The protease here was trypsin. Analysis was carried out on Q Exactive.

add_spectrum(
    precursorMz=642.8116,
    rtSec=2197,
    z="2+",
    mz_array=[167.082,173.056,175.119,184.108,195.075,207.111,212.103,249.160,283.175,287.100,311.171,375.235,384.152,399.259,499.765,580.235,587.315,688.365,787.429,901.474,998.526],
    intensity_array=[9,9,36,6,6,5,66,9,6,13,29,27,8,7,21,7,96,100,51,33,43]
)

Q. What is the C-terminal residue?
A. Arginine, written R.

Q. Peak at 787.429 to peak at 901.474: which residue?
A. For a gap of 114.045, the match is asparagine (N), with residue mass 114.043.

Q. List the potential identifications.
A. DGNPNVTPDVTR
Estimated confidence: confident

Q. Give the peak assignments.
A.
175.119  y1
375.235  y3
587.315  y5
688.365  y6
787.429  y7
901.474  y8
998.526  y9
499.765  y9^2+
173.056  b2
287.100  b3
384.152  b4
580.235  b6-17
184.108  internal-NP-28
212.103  internal-NP
311.171  internal-PNV

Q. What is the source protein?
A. phosphoenolpyruvate carboxylase (PEPC2, W8VLS4, Thalassiosira pseudonana), residues 378 to 389; number of other genes with the same peptide: 1.

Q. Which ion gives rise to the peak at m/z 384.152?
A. The ion at m/z 384.152 is b4, corresponding to the first 4 residues (DGNP), charge 1+.

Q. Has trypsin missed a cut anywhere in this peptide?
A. Zero.